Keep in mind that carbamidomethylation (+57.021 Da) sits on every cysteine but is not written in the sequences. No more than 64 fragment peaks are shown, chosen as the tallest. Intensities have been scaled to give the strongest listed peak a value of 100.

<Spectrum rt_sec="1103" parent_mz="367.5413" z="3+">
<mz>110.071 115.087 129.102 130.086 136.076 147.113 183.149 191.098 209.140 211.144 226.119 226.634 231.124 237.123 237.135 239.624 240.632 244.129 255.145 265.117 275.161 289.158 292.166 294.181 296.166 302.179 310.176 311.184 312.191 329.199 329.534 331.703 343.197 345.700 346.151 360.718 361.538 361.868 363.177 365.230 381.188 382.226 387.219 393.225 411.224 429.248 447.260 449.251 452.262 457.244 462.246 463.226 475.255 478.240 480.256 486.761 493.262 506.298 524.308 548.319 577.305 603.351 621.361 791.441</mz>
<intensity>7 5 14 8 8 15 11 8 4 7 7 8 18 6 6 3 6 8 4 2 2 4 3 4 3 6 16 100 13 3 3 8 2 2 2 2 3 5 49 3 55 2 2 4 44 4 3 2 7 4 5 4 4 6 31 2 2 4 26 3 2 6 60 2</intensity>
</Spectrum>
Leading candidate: DKHVPLTYK
ID confidence: 0.99
Other possibilities: none in contention
Mods: none | Molecular formula: C51H81N13O14 | Calculated mass: 1099.6026 Da | Explained intensity: 88% | Cleavages seen: 8 of 8 | Measured neutral mass: 1099.602 Da | Order not fixed by the main ion series: none
Peak assignments: 147.113: y1, 310.176: y2, 411.224: y3, 524.308: y4, 621.361: y5, 311.184: y5^2, 360.718: y6^2, 429.248: y7^2, 329.199: y8^3, 244.129: b2, 381.188: b3, 191.098: b3^2, 480.256: b4, 240.632: b4^2, 577.305: b5, 289.158: b5^2, 345.700: b6^2, 791.441: b7, 129.102: y1-18, 130.086: y1-17, 292.166: y2-18, 506.298: y4-18, 603.351: y5-18, 302.179: y5-18^2, 226.119: b2-18, 363.177: b3-18, 462.246: b4-18, 463.226: b4-17, 387.219: b7-18^2, 452.262: a4, 361.538: parent-18^3, 361.868: parent-17^3, 183.149: internal-PL-28, 209.140: internal-HV-28, 211.144: internal-PL, 237.123: internal-TY-28, 237.135: internal-HV, 265.117: internal-TY, 294.181: internal-PLT-18, 312.191: internal-PLT, 365.230: internal-KHV, 475.255: internal-PLTY, 110.071: imm. H, 136.076: imm. Y, 329.534: y8^3 M+1

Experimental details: MS2 fragmentation method: HCD. Sample: chemically synthesised peptides.